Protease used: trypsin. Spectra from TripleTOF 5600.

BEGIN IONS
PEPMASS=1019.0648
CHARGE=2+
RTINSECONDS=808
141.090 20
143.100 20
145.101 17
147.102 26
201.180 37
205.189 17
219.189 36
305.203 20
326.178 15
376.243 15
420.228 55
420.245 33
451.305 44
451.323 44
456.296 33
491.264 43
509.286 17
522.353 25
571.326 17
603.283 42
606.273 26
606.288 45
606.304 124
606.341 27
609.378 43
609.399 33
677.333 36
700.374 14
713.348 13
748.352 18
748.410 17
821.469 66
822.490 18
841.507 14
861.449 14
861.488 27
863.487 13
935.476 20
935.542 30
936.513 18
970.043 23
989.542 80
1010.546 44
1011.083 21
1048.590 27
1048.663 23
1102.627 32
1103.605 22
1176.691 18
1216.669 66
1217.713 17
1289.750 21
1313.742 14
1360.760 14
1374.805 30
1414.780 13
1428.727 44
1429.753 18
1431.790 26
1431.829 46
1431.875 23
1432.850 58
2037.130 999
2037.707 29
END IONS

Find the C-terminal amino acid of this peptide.
K, that is, lysine.

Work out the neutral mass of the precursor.
It comes to 2036.115 Da, via (m/z − 1.00728) × 2.

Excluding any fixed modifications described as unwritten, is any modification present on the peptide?
Yes - an iTRAQ 8-plex tag on the N-terminus, deamidation on N3 and an iTRAQ 8-plex tag on K14.

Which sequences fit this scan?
{"[+304.2054]-DAN[+0.9840]AALQINPDSAK[+304.2054]": "very strong"}

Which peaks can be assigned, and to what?
b1 (420.245) | y1 (451.323) | y2 (522.353) | b3 (606.304) | y3 (609.378) | b4 (677.333) | y5 (821.469) | b6 (861.449) | parent-NH3++ (1010.546) | y7 (1048.590) | b9 (1216.669) | y9 (1289.750) | y10 (1360.760) | y11-NH3 (1414.780) | b11 (1428.727) | y11 (1431.829)

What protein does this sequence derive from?
STI1 domain-containing protein (Ahy_A01g002628, A0A445ERB3), residues 174 to 187 (shared; other genes: 1).

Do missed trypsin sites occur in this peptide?
None were missed.